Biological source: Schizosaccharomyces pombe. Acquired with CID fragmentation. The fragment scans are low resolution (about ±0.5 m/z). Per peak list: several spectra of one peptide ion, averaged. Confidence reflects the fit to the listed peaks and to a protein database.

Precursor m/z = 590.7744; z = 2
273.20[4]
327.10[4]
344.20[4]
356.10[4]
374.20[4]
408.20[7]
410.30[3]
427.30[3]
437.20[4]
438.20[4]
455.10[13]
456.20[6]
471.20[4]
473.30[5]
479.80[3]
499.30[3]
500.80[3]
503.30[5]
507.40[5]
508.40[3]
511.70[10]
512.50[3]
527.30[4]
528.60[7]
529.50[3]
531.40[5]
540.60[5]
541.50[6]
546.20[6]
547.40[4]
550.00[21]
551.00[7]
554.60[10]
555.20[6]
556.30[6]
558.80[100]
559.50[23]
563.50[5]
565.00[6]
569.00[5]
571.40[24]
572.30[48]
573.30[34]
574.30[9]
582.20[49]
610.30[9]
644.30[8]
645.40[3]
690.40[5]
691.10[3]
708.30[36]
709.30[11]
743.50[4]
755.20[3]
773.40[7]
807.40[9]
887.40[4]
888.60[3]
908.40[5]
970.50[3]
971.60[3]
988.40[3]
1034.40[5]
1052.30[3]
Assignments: b3 at 273.20, b4-H2O at 356.10, b4 at 374.20, y3 at 408.20, y7++ or b5-H2O at 455.10, b5 at 473.30, y8++ at 511.70, y4 at 571.40, prec-H2O++ at 582.20, b6 at 610.30, y5 at 708.30, y5 13C at 709.30, b7 at 773.40, y6 at 807.40, b8 at 887.40, y7 at 908.40, b9 at 1034.40
Assignment: TGNTVHYNM(+15.99)K
Estimated probability: 99%
Modifications: oxidation on M9
Calculated mass: 1179.5343 Da